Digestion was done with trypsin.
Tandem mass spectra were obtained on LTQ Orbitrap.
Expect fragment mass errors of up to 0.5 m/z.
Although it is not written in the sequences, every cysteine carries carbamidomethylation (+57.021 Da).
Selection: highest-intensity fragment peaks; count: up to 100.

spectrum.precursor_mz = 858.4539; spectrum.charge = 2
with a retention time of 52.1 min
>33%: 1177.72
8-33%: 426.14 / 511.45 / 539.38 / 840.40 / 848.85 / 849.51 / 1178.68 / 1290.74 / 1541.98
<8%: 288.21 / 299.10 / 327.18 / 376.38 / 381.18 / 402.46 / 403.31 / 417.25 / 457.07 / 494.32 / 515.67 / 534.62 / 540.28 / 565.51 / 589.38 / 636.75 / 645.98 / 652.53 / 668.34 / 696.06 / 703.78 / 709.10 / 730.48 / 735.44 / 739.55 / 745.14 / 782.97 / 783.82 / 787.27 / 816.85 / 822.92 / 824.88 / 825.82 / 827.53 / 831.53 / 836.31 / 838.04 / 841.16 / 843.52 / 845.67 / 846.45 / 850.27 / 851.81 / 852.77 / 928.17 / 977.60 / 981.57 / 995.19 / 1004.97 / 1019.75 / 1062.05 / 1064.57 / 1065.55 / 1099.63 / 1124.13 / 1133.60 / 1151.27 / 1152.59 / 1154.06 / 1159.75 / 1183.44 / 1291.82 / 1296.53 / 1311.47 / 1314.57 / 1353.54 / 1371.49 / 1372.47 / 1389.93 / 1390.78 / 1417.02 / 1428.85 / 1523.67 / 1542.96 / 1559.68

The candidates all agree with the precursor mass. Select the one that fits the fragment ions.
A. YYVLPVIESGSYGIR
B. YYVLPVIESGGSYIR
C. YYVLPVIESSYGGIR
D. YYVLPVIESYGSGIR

Option C. b and y ions matched in the spectrum: 20 for A, 20 for B, 24 for C and 20 for D.

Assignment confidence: very strong, 99%
Peak labels: y11+ at 1177.72, y12+ at 1290.74, b4+ at 539.38, b3+ at 426.14, y11+ 13C at 1178.68, a4+ at 511.45, p-H2O++ at 849.51, b14+ at 1541.98, y13+ at 1389.93, b2+ at 327.18, y12++ at 645.98, y7+ at 739.55, y9+ at 981.57, a2+ at 299.10, y5+ at 565.51, y4+ at 402.46, b8+ at 977.60, b9+ at 1064.57, b6+ at 735.44, y6+ at 652.53, y11++ at 589.38, y12+ 13C at 1291.82, b13+ at 1428.85, b11+ at 1314.57, b4+ 13C at 540.28, b9+ 13C at 1065.55, y13+ 13C at 1390.78, b14+ 13C at 1542.96, y4+ 13C at 403.31